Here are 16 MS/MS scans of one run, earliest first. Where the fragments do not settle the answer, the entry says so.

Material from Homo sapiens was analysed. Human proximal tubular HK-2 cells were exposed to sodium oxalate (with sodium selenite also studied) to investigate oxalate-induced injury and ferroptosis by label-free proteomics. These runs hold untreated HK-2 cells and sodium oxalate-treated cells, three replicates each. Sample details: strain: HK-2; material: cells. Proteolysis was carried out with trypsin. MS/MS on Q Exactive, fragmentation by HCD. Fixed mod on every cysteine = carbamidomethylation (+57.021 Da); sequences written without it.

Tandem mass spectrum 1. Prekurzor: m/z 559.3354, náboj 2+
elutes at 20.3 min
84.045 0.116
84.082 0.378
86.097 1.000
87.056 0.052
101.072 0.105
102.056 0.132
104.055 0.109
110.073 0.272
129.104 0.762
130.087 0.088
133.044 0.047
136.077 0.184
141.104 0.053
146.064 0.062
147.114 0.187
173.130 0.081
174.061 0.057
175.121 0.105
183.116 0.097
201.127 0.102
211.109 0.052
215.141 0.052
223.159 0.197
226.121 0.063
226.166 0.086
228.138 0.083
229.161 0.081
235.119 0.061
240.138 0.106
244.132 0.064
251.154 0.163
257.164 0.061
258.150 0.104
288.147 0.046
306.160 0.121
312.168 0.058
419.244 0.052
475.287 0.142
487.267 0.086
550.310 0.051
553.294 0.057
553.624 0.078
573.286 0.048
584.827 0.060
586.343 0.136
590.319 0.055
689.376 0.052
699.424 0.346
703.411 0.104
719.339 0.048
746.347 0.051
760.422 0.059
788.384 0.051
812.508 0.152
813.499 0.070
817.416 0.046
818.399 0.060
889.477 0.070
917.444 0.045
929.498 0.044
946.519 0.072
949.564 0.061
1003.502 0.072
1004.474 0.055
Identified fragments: {"175.121": "y1", "487.267": "y5", "586.343": "y6", "699.424": "y7", "812.508": "y8", "949.564": "y9", "475.287": "y9^2", "306.160": "b3", "419.244": "b4", "312.168": "y3-NH3", "288.147": "b3-H2O", "141.104": "a2", "86.097": "L/I immonium", "110.073": "H immonium"}
Match: APHIIVGTPGR
Match probability: 99%
Intensity explained: 35%
Cleavages seen: 6 of 10
Termini: one end was not made by the enzyme
Order taken from the database: A1-P2, G7-G10

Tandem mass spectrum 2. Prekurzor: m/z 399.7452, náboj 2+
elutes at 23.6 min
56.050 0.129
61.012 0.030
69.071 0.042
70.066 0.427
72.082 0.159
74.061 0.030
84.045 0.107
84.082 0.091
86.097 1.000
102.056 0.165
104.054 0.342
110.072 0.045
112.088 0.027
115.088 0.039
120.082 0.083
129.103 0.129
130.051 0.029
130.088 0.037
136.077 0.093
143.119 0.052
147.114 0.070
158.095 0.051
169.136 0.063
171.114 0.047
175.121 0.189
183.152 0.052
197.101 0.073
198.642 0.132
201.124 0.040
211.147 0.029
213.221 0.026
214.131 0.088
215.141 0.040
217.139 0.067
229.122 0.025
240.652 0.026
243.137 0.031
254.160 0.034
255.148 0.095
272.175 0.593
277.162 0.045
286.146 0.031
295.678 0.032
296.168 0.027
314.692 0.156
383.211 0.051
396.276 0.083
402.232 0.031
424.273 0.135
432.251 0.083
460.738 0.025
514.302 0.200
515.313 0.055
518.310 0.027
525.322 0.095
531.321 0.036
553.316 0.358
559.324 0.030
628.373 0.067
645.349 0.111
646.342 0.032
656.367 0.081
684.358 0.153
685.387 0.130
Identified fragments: {"147.114": "y1", "432.251": "y4", "531.321": "y5", "628.373": "y6", "314.692": "y6^2", "685.387": "y7", "171.114": "b2", "129.103": "y1-H2O", "130.088": "y1-NH3", "143.119": "a2", "70.066": "P immonium", "72.082": "V immonium", "84.082": "K-NH3 immonium", "86.097": "L/I immonium"}
Match: LGPVGLDK
Match probability: 80%

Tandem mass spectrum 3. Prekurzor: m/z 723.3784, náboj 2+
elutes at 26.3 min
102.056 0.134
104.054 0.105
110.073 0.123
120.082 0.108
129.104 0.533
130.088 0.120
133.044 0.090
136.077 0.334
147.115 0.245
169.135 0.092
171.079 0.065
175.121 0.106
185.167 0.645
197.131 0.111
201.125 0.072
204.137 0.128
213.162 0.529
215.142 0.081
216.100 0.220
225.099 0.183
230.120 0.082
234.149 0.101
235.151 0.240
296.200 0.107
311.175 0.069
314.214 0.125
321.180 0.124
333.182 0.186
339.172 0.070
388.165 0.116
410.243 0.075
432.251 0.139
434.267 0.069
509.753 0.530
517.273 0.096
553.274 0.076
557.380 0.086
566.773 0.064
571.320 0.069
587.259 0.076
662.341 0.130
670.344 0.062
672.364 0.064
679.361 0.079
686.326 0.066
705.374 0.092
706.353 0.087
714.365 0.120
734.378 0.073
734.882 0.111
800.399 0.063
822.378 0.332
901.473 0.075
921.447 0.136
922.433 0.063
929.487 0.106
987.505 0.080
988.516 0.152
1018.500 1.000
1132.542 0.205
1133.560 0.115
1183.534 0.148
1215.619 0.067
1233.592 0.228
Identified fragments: {"147.115": "y1", "333.182": "y3", "432.251": "y4", "662.341": "y6", "822.378": "y7", "921.447": "y8", "1018.500": "y9", "509.753": "y9^2", "1132.542": "y10", "566.773": "y10^2", "1233.592": "y11", "213.162": "b2", "314.214": "b3", "129.104": "y1-H2O", "130.088": "y1-NH3", "296.200": "b3-H2O", "410.243": "b4-H2O", "185.167": "a2", "714.365": "parent-H2O^2", "169.135": "PV-CO internal", "197.131": "PV internal", "215.142": "LT internal", "216.100": "TN internal", "311.175": "NPV internal", "587.259": "PVCTE internal", "686.326": "PVCTEV internal", "102.056": "E immonium", "133.044": "C(cam) immonium"}
Match: VLTNPVCTEVGEK
Match probability: 99%
Intensity explained: 63%
Cleavages seen: 9 of 12
Termini: one end was not made by the enzyme
Order taken from the database: V1-L2, T8-E9, G11-E12

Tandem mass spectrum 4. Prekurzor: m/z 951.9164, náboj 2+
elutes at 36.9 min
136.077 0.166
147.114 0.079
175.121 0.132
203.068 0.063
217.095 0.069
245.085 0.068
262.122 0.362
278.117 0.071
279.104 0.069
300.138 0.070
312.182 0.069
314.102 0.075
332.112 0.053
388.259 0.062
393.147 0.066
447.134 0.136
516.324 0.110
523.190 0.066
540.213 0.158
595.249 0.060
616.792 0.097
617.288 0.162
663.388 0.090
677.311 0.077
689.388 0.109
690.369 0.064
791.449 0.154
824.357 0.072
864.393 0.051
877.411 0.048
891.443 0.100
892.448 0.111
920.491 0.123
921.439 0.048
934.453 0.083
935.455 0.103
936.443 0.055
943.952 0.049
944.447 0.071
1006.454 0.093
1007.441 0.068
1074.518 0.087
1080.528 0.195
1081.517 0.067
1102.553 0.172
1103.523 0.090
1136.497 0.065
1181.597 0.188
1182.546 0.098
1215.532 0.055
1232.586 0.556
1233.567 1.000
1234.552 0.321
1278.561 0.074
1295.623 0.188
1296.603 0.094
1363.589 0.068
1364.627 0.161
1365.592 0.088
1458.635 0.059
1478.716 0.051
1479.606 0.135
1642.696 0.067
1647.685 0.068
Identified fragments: {"175.121": "y1", "312.182": "y2", "689.388": "y5", "891.443": "y7", "1006.454": "y8", "1232.586": "y10", "616.792": "y10^2", "1363.589": "y11", "262.122": "b2", "540.213": "b4", "1215.532": "y10-NH3", "523.190": "b4-NH3", "136.077": "Y immonium", "892.448": "y7+i"}
Match: FNYDMPEDSDTYLHR
Match probability: 99%
Intensity explained: 28%
Cleavages seen: 8 of 14
Termini: one end was not made by the enzyme
Order taken from the database: F1-N2, Y3-D4, P6-E7, S9-D10, T11-L13

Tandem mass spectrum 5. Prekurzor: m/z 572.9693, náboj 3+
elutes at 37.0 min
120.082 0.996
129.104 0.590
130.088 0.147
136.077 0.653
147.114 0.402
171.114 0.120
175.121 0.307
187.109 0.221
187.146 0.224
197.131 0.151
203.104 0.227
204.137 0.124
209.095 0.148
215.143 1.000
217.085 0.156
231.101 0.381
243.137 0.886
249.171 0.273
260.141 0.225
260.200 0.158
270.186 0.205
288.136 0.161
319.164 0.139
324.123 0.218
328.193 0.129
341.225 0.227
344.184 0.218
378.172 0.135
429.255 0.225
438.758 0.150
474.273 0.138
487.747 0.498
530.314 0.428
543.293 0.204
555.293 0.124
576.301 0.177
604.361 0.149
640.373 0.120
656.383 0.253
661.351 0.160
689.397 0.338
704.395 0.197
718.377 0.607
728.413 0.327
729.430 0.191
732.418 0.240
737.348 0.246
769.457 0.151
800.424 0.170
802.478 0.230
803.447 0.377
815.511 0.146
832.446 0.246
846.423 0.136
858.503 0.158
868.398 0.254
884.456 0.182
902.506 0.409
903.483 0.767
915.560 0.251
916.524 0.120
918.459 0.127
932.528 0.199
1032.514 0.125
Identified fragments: {"175.121": "y1", "530.314": "y5", "661.351": "y6", "718.377": "y7", "846.423": "y8", "1032.514": "y10", "171.114": "b2", "270.186": "b3", "800.424": "b9"}
Match: IGVLTSGGDAQGMNAAVR
Match probability: 90%
Intensity explained: 13%
Cleavages seen: 9 of 17
Termini: one end was not made by the enzyme
Order taken from the database: I1-G2, L4-G8, N14-V17

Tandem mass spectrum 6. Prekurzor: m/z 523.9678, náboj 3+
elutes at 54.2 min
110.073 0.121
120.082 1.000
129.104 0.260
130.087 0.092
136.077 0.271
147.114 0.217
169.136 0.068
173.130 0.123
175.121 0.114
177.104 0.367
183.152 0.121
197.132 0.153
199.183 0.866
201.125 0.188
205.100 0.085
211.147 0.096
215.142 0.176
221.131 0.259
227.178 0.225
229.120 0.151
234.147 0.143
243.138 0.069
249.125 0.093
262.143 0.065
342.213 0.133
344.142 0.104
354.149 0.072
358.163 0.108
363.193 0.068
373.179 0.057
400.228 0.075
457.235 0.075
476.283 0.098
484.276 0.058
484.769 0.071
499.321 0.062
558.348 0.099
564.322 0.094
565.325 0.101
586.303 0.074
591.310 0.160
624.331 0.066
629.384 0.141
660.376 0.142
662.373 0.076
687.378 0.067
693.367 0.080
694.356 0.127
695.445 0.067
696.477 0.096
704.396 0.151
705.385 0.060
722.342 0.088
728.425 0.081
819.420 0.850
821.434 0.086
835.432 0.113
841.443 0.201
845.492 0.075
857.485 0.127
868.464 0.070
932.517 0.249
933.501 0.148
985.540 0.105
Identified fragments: {"175.121": "y1", "687.378": "y6", "857.485": "y8", "985.540": "y9", "243.138": "b2", "358.163": "b3", "484.276": "y9-H2O^2", "484.769": "y9-NH3^2", "215.142": "a2"}
Match: LEDLIQGLTGEKPR selected as M+1
Match probability: 65%

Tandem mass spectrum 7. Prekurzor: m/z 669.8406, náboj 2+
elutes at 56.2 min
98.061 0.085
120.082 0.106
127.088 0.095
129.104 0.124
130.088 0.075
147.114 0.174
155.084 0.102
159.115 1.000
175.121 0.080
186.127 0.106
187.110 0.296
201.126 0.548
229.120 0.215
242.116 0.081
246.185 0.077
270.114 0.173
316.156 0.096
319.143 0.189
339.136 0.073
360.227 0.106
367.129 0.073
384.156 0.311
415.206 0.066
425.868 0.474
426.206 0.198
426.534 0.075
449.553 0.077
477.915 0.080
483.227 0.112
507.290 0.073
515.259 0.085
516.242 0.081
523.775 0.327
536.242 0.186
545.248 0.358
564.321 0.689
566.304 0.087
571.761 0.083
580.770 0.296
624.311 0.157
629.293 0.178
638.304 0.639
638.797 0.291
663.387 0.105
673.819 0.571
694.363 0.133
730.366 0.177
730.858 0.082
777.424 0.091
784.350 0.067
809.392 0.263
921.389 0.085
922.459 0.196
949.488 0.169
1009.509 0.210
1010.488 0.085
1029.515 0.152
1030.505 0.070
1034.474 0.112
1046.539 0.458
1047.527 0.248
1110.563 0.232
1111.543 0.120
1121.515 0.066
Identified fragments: {"175.121": "y1", "566.304": "y4", "694.363": "y5", "809.392": "y6", "922.459": "y7", "1009.509": "y8", "1110.563": "y9", "229.120": "b2", "201.126": "a2"}
Match: DITSLDQYVER
Match probability: 95%
Intensity explained: 16%
Cleavages seen: 7 of 10
Termini: one end was not made by the enzyme
Order taken from the database: D1-I2, Y8-E10

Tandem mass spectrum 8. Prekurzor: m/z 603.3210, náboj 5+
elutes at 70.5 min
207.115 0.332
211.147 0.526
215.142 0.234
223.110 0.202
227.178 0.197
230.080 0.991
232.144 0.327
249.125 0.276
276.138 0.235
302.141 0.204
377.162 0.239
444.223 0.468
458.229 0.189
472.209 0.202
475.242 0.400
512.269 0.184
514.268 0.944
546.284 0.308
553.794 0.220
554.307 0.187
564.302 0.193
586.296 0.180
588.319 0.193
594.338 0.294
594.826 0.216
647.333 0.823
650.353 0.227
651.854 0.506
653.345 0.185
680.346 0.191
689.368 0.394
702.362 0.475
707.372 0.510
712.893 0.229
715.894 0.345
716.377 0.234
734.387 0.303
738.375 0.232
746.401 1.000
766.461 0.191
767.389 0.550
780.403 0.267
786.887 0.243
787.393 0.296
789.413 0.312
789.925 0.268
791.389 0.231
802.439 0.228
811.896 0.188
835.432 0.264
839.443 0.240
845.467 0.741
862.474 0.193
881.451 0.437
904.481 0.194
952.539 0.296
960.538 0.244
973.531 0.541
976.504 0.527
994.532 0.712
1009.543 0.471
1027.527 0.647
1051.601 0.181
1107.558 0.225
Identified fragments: {"232.144": "y2", "444.223": "y4", "1027.527": "y9", "514.268": "y9^2", "702.362": "y12^2", "787.393": "y14^2", "839.443": "b8", "952.539": "b9", "1051.601": "b10"}
Match: GEWIKPGAIVIDCGINYVPDDKKPN(+0.98)GR
Match probability: 90%
Intensity explained: 17%
Cleavages seen: 8 of 26
Order taken from the database: G1-A8, I11-C13, G14-I15, N16-V18, P19-K23, P24-N25, G26-R27

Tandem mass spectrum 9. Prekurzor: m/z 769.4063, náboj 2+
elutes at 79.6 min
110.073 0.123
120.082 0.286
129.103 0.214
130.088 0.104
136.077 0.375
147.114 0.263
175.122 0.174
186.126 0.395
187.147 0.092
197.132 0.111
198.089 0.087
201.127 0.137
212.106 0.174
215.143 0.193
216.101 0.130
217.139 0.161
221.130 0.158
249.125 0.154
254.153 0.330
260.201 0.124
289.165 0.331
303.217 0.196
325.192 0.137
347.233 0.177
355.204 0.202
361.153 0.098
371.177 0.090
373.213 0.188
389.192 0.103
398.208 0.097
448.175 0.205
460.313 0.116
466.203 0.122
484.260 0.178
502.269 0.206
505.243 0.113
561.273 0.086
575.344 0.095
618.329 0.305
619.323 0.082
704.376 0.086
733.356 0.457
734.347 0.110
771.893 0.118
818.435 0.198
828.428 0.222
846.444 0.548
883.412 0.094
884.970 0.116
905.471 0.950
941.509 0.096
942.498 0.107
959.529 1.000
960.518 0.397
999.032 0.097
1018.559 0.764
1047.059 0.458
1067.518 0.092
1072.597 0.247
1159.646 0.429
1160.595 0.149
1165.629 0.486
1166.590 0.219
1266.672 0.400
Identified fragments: {"175.122": "y1", "289.165": "y2", "505.243": "y4", "618.329": "y5", "733.356": "y6", "846.444": "y7", "959.529": "y8", "1159.646": "y10", "466.203": "b4", "828.428": "y7-H2O", "941.509": "y8-H2O", "942.498": "y8-NH3", "361.153": "b3-H2O", "561.273": "b5-H2O", "136.077": "Y immonium"}
Match: YSQSILLDLTDNR
Match probability: 99%
Intensity explained: 30%
Cleavages seen: 9 of 12
Termini: one end was not made by the enzyme
Order taken from the database: Y1-Q3, T10-D11

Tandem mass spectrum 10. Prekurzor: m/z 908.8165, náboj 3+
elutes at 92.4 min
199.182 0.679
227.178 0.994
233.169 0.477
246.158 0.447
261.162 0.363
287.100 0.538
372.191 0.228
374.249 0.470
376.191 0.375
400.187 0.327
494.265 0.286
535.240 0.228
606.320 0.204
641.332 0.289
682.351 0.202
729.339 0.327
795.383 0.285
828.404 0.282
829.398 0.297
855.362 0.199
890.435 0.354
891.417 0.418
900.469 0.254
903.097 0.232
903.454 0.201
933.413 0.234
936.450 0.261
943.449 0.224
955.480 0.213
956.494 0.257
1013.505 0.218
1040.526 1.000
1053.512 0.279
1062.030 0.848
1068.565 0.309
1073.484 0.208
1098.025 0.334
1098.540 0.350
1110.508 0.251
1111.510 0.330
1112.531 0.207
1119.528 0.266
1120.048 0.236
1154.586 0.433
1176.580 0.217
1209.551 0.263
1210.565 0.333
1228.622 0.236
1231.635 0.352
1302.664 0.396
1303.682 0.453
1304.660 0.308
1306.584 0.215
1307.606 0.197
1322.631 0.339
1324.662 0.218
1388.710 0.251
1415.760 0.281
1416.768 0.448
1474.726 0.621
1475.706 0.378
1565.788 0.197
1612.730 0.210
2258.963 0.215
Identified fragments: {"494.265": "y4", "1474.726": "y13", "1013.505": "y18^2", "1062.030": "y19^2", "1119.528": "y20^2", "227.178": "b2", "374.249": "b3", "729.339": "y13-NH3^2", "1053.512": "y19-NH3^2", "199.182": "a2", "376.191": "FLD internal"}
Match: ILFLDPSGK(+43.01)VHPEIINENGNPSYK
Match probability: 40%

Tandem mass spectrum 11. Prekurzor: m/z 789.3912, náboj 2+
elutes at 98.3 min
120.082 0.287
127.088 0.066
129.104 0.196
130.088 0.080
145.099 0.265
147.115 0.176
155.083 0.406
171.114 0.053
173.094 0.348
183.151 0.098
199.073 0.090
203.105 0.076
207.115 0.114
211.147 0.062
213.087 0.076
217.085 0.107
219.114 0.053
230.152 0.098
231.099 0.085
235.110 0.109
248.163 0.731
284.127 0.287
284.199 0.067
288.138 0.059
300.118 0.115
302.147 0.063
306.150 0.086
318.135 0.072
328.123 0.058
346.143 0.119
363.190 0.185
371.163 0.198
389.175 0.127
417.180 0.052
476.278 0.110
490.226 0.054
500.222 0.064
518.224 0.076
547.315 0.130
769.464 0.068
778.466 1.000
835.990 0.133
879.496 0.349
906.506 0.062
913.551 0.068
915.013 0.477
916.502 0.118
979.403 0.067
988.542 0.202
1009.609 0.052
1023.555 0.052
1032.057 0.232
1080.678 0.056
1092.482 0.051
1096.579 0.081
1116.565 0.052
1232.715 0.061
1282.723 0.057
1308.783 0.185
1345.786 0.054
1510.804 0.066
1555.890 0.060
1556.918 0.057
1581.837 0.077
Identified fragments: {"147.115": "y1", "979.403": "y8", "1092.482": "y9", "171.114": "b2", "284.199": "b3", "129.104": "y1-H2O", "130.088": "y1-NH3"}
Match: GILAMIDEGETDWK
Match probability: 75%

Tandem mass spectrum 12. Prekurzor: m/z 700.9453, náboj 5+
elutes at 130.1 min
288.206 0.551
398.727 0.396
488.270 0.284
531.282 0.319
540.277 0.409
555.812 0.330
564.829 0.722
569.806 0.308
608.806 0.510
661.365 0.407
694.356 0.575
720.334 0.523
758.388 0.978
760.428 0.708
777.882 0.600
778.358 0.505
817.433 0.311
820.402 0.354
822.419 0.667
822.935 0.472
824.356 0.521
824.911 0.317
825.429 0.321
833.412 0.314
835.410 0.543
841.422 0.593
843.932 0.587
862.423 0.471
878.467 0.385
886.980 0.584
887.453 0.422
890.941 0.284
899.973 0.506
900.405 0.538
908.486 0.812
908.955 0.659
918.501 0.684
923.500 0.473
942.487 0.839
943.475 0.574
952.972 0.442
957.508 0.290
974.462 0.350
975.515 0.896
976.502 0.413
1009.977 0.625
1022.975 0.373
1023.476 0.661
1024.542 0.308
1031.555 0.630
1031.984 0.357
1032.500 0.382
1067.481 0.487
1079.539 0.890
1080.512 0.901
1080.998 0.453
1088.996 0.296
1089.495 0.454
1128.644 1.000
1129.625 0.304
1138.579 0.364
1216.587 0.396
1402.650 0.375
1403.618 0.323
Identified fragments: {"288.206": "y2", "531.282": "y4", "694.356": "y5", "841.422": "y6", "1079.539": "y8", "540.277": "y8^2", "1216.587": "y9", "608.806": "y9^2", "1402.650": "y10", "758.388": "y11^2", "843.932": "y12^2", "1088.996": "y16^2", "923.500": "b8", "1024.542": "b9", "1138.579": "b10", "569.806": "b10^2", "835.410": "y12-NH3^2", "1022.975": "y15-NH3^2", "1023.476": "y15-NH3^2+i", "1089.495": "y16^2+i"}
Match: YPIEHGIITNWDDMEK(+43.01)IWHHTFYNELR
Match probability: 85%
Intensity explained: 31%
Cleavages seen: 13 of 26
Order taken from the database: Y1-I8, D12-E15, H20-T21, N24-E25, L26-R27

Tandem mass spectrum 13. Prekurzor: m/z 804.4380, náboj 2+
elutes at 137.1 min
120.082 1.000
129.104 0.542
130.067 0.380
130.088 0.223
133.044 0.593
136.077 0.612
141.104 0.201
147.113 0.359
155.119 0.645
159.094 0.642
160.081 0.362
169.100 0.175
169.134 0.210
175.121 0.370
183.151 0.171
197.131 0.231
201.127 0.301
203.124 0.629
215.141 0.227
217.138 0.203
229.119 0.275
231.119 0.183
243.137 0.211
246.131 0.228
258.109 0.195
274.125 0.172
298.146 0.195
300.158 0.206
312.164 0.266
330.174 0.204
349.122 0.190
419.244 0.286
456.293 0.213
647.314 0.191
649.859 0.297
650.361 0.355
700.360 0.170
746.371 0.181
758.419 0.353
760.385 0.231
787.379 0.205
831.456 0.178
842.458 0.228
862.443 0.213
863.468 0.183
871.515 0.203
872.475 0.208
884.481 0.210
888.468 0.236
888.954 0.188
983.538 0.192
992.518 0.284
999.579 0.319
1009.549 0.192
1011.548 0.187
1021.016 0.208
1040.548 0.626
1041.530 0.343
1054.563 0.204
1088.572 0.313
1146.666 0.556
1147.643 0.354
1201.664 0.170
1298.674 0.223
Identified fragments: {"147.113": "y1", "871.515": "y8", "999.579": "y9", "1146.666": "y10", "349.122": "b3", "129.104": "y1-H2O", "130.088": "y1-NH3", "120.082": "F immonium", "133.044": "C(cam) immonium"}
Match: TSCIFQLLQEAGIK
Match probability: 65%

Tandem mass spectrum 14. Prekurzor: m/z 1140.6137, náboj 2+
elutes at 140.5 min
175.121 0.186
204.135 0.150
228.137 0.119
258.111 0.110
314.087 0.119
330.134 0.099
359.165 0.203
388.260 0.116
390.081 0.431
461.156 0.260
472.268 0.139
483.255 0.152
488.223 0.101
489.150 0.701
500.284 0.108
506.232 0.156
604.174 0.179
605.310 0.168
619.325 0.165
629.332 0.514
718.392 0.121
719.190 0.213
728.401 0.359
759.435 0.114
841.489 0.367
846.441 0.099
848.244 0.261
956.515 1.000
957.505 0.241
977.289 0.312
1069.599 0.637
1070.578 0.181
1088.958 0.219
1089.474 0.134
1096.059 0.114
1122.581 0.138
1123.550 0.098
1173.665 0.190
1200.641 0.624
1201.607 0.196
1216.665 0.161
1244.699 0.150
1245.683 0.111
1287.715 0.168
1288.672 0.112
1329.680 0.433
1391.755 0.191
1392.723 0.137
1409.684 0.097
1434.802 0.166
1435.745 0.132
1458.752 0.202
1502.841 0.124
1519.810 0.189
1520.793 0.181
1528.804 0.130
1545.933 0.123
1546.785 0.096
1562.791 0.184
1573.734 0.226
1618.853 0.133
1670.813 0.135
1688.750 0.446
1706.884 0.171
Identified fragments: nothing assigned
Match: unidentified

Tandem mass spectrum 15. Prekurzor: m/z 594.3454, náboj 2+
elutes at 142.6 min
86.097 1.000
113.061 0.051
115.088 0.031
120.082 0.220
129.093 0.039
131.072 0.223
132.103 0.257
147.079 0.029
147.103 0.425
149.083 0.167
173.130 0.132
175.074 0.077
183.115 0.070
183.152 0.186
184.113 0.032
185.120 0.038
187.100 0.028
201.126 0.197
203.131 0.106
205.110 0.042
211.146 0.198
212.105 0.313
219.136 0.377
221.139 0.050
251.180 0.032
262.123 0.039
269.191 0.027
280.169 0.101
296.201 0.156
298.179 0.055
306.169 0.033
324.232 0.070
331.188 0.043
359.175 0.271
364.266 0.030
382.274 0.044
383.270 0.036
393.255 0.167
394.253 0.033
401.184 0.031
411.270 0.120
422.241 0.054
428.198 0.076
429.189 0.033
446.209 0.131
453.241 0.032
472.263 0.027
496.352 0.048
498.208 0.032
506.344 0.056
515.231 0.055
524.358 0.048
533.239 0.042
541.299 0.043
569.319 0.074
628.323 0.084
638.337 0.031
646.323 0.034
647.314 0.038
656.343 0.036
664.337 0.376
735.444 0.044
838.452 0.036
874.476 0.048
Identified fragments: {"132.103": "y1", "219.136": "y2", "306.169": "y3", "453.241": "y4", "664.337": "y6", "874.476": "y8", "201.126": "b2", "735.444": "b7", "646.323": "y6-H2O", "647.314": "y6-NH3", "183.115": "b2-H2O", "296.201": "b3-H2O", "393.255": "b4-H2O", "506.344": "b5-H2O", "173.130": "a2", "147.079": "SS-CO internal", "175.074": "SS internal", "183.152": "LP-CO internal", "211.146": "LP internal", "212.105": "PN internal", "262.123": "NF internal", "280.169": "SLP-H2O internal", "298.179": "SLP internal", "324.232": "LPL internal", "359.175": "PNF internal", "446.209": "PNFS internal", "472.263": "LPNF internal", "533.239": "PNFSS internal", "569.319": "PLPNF internal", "656.343": "PLPNFS internal", "86.097": "L/I immonium", "120.082": "F immonium"}
Match: ISLPLPNFSSL
Match probability: 99%
Intensity explained: 69%
Cleavages seen: 7 of 10
Termini: one end was not made by the enzyme
Order taken from the database: I1-S2, P4-L5, P6-N7

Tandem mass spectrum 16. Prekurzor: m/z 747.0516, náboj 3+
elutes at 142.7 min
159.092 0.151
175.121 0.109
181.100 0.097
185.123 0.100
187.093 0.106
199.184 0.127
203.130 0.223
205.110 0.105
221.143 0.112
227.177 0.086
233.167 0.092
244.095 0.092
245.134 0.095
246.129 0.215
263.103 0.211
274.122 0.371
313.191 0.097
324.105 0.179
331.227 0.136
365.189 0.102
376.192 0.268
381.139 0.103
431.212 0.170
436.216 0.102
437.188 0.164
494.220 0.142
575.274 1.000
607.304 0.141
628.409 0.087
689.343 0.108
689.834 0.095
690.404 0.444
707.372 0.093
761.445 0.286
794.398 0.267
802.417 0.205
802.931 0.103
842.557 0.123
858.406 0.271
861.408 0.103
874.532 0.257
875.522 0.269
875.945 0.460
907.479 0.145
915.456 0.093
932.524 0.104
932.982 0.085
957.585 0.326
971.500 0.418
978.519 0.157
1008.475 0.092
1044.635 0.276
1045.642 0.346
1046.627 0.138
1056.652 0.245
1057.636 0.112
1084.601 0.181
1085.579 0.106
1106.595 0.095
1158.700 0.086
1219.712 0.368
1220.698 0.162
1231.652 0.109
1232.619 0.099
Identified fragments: {"365.189": "y3", "607.304": "y5", "858.406": "y8", "971.500": "y9", "1231.652": "y11", "861.408": "b9", "1008.475": "b10"}
Match: AVANETGAFFFLIN(-17.03)GPEIMSK
Match probability: 30%